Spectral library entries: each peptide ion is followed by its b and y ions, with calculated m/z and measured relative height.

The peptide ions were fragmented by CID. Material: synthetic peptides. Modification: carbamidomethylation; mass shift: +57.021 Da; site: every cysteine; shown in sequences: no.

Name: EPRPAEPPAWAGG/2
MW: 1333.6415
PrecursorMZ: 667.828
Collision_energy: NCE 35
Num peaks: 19
204.098 3 y3
227.103 3 b2
383.204 3 b3
390.177 13 y4
461.214 1 y5
551.294 10 b5
554.780 5 y11²⁺
558.267 37 y6
566.283 43 b10²⁺
601.801 100 b11²⁺
603.307 6 y12²⁺
630.312 70 b12²⁺
655.320 97 y7
680.336 33 b6
777.389 5 b7
784.362 6 y8
945.479 16 b9
952.452 5 y10
1131.558 10 b10

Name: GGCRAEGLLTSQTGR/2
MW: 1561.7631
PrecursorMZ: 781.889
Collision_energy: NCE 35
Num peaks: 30
232.140 2 y2
275.081 6 b3
333.188 5 y3
431.182 14 b4
461.247 5 y4
502.219 6 b5
531.283 4 y10²⁺
548.279 16 y5
551.769 2 b11²⁺
615.798 2 b12²⁺
631.262 60 b6
644.852 4 y12²⁺
649.326 31 y6
666.322 3 b13²⁺
688.283 4 b7
694.833 1 b14²⁺
724.867 8 y13²⁺
753.378 4 y14²⁺
762.410 31 y7
801.367 18 b8
875.495 11 y8
914.451 28 b9
932.516 100 y9
1015.499 17 b10
1061.559 24 y10
1102.531 9 b11
1132.596 42 y11
1230.590 12 b12
1331.637 3 b13
1388.659 11 b14

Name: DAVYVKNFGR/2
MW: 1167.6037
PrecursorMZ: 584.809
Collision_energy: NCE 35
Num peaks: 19
175.119 1 y1
187.071 14 b2
232.140 3 y2
286.140 38 b3
311.177 6 y5²⁺
360.711 6 y6²⁺
379.209 11 y3
442.243 89 y7²⁺
449.203 28 b4
491.777 59 y8²⁺
493.252 60 y4
527.296 67 y9²⁺
548.271 11 b5
621.347 100 y5
720.415 76 y6
790.409 3 b7
883.478 70 y7
937.478 1 b8
982.547 5 y8